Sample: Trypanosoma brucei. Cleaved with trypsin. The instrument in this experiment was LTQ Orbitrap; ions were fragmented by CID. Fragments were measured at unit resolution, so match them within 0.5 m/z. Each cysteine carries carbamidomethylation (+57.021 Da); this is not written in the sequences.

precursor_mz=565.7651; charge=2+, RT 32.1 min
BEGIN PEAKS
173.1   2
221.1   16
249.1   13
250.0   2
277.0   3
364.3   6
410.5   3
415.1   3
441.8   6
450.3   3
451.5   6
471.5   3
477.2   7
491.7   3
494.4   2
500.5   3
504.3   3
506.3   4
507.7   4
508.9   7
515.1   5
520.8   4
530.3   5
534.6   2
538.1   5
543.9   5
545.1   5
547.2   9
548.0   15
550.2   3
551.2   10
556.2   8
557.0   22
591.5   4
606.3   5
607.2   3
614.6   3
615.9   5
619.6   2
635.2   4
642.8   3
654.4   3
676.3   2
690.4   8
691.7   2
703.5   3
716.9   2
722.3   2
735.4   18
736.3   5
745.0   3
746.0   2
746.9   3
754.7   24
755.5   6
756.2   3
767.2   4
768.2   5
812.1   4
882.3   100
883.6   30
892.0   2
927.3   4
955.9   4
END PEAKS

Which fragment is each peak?
477.2 y4, 606.3 y5, 735.4 y6, 882.3 y7, 249.1 b2, 654.4 b5, 221.1 a2, 557.0 precursor-H2O²⁺, 736.3 y6 iso1

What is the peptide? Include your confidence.
TFFEELCGK
Confidence: confident

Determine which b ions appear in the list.
b2 and b5.